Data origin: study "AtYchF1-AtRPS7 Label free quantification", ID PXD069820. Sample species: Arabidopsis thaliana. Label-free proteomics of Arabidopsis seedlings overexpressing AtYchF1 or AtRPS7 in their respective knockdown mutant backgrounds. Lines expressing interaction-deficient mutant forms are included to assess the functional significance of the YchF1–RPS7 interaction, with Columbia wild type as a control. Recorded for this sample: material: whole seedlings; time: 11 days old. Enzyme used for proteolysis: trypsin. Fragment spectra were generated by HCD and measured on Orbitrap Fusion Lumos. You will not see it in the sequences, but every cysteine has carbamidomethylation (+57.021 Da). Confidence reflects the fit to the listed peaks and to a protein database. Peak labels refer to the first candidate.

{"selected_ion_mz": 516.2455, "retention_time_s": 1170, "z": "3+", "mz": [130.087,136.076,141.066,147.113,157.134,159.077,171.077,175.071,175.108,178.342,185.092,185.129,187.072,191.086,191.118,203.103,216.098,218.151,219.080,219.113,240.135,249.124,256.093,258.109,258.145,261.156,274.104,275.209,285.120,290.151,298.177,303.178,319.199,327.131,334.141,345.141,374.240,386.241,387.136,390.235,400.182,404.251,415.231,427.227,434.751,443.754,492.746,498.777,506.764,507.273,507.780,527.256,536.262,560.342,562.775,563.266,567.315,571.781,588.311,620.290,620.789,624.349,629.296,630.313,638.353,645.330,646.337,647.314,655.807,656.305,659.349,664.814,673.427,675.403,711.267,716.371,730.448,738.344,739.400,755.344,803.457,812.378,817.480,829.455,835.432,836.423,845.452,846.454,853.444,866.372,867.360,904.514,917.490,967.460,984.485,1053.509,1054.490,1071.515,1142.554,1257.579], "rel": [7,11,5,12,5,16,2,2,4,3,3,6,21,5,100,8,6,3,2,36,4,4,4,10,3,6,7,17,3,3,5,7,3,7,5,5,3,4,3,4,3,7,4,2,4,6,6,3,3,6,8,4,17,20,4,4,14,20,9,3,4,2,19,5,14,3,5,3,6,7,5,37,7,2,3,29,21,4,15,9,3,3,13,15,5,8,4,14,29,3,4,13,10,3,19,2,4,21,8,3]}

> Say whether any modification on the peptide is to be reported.
None to report.

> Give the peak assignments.
ion	m/z
y1	147.113
y2	275.209
y3	404.251
y4	567.315
y5	638.353
y6	739.400
y7	853.444
y7²⁺	427.227
y8	984.485
y8²⁺	492.746
y9	1071.515
y9²⁺	536.262
y10	1142.554
y10²⁺	571.781
y11	1257.579
y11²⁺	629.296
y12²⁺	664.814
y13²⁺	738.344
b2	219.113
b3	290.151
y1-NH3	130.087
y3-H2O	386.241
y7-H2O	835.432
y7-NH3	836.423
y8-NH3	967.460
y9-H2O	1053.509
y9-NH3	1054.490
y9-H2O²⁺	527.256
y10-H2O²⁺	562.775
y10-NH3²⁺	563.266
y11-H2O²⁺	620.290
y12-H2O²⁺	655.807
y12-NH3²⁺	656.305
a2	191.118
internal AS-H2O	141.066
internal AS	159.077
internal AD	187.072
internal SM-CO	191.086
internal NT	216.098
internal SM	219.080
internal EK-H2O	240.135
internal DAS-H2O	256.093
internal ADA	258.109
internal EK	258.145
internal DAS	274.104
internal FAD	334.141
internal ADAS	345.141
Y immonium	136.076
y11-H2O²⁺ M+1	620.789

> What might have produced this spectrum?
AFADASMNTAYEKK
P(correct): 0.99

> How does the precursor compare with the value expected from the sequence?
The m/z should be 516.2451 in theory, so the error is +0.9 ppm.

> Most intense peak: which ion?
m/z: 191.118 | Ion: a2 | Description: the first 2 residues (AF), charge 1+, minus CO

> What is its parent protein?
Cytosolic isocitrate dehydrogenase [NADP] (CICDH, Q9SRZ6), residues 191 to 204.